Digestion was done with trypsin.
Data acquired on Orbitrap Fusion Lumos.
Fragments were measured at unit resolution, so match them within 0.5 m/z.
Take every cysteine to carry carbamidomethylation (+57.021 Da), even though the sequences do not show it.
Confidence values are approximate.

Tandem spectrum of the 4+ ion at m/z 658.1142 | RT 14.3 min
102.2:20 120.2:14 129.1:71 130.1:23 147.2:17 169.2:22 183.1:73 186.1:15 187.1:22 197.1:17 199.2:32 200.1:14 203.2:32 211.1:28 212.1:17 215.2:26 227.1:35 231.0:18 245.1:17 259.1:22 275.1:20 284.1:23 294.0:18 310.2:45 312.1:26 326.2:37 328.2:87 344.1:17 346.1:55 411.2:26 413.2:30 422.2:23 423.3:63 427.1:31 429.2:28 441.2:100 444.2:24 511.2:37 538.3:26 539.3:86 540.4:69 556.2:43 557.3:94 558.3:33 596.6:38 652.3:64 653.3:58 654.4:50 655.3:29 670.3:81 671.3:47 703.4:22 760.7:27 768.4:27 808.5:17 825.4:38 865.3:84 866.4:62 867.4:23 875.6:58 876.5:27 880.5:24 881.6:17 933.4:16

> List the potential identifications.
KTPETIPLTEDVLITLGKEEFQK
Est. probability: 0.99

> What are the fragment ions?
147.2: y1, 275.1: y2, 422.2: y3, 808.5: y6, 865.3: y7, 703.4: y12^2, 760.7: y13^2, 825.4: y14^2, 875.6: y15^2, 557.3: b5, 670.3: b6, 880.5: b8, 129.1: y1-H2O, 120.2: imm. F, 558.3: b5 13C, 881.6: b8 13C